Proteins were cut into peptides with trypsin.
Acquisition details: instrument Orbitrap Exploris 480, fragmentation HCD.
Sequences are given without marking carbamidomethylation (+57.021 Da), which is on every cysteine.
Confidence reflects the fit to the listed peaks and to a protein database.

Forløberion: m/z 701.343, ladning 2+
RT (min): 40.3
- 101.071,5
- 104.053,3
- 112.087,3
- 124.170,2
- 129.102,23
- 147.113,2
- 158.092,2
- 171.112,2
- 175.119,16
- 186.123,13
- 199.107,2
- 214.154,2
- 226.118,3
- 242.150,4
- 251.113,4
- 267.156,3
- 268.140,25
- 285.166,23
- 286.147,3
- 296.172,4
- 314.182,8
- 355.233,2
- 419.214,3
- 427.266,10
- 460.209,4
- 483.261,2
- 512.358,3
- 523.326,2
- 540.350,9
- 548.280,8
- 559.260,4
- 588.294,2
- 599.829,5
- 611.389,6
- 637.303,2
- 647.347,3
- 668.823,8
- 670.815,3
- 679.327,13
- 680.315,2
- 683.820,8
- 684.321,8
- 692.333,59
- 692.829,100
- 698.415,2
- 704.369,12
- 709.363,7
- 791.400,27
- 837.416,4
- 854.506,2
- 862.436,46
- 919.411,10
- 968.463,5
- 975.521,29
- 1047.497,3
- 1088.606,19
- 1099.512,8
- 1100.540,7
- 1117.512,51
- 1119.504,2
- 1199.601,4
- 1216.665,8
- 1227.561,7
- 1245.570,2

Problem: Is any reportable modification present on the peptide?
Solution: No, none.

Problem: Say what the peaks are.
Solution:
175.119 y(1) +R
919.411 y(7)
460.209 y(7) 2+
1117.512 y(9) +PT
559.260 y(9) 2+
285.166 b(2) +QR
709.363 b(6)
837.416 b(7) +Q
419.214 b(7) 2+
968.463 b(8) +M
1227.561 b(10) +MQ
158.092 y(1)-NH3
267.156 b(2)-H2O
268.140 b(2)-NH3
101.071 a(1)
692.333 prec-H2O 2+
692.829 prec-NH3 2+
171.112 internal PT-CO
199.107 internal PT
104.053 M immonium
112.087 R-NH3 immonium

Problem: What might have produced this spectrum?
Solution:
#1 QRPTPEQMMQR, secure, 99%
Likely co-fragmented peptide: GKQLLASGVGQTSR, 2+, precursor 701.40. Ions: b(2) 186.123, b(3) 314.182, b(4) 427.266, b(5) 540.350, y(5) 548.280, b(6) 611.389, y(6) 647.347, b(7) 698.415, y(7) 704.369, y(8) 791.400, b(9) 854.506, y(9) 862.436, y(10) 975.521, y(11) 1088.606, y(12) 1216.665